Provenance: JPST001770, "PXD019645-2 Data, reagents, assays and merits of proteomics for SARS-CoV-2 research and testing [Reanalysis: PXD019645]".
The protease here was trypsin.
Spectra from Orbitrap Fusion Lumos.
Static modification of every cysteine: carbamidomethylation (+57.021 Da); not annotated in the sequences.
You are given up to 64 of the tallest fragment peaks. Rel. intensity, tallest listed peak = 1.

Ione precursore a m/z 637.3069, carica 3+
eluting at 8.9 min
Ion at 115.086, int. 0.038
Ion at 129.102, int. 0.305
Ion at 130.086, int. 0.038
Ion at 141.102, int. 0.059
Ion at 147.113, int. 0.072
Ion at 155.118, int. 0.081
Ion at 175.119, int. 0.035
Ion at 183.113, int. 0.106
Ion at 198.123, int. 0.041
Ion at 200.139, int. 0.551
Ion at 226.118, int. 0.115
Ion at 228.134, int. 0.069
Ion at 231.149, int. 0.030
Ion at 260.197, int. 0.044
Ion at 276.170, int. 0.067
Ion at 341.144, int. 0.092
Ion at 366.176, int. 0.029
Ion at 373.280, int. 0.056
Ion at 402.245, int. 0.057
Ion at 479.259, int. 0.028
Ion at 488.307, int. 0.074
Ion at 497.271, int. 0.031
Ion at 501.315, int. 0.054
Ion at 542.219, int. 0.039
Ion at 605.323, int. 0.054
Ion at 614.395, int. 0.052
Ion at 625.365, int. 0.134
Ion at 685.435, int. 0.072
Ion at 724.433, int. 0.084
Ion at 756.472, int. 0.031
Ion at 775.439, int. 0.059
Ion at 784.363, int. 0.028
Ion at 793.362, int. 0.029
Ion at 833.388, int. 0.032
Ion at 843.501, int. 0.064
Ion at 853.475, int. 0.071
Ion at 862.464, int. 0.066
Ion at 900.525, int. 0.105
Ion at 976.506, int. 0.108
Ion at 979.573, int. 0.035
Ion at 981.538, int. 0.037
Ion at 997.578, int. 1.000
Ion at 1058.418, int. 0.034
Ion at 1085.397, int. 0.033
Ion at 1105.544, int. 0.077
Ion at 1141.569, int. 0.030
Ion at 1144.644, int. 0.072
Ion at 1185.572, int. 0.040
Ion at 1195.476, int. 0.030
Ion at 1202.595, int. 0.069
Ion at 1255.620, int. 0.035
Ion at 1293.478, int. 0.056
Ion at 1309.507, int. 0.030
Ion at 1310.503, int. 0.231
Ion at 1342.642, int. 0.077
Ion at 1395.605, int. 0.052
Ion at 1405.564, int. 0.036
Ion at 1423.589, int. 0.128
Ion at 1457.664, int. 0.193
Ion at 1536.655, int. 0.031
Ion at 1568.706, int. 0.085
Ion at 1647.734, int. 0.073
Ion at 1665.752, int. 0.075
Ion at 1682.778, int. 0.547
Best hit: NLPQDSNCQEVHDLLK, 0.99
Modified residues: only the fixed ones
Formula: C79H128N24O29S
Theoretical neutral mass: 1908.9000 Da
Error: -0.6 ppm
Explained intensity: 45%
Backbone bonds with an ion: 14 of 15
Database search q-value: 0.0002
Fragment matches:
ion	m/z
y1	147.11
y2	260.20
y3	373.28
y4	488.31
y5	625.37
y6	724.43
y7	853.48
y8	981.54
y9	1141.57
y10	1255.62
y11	1342.64
y12	1457.66
y13++	793.36
y14	1682.78
b2	228.13
y1-H2O	129.10
y1-NH3	130.09
y13-NH3	1568.71
y13-H2O++	784.36
y14-NH3	1665.75
a2	200.14
int PQD	341.14
int EVH	366.18
int HDLL	479.26
int PQDSN	542.22
Further peaks fit a co-eluting peptide: KFPGSAALVGAVR, charge 2, m/z 636.87; its peaks: y1 175.12, b2 276.17, y4 402.25, y5 501.32, y6 614.40, y7 685.44, y8 756.47, y9 843.50, y10 900.53, y11 997.58, y12 1144.64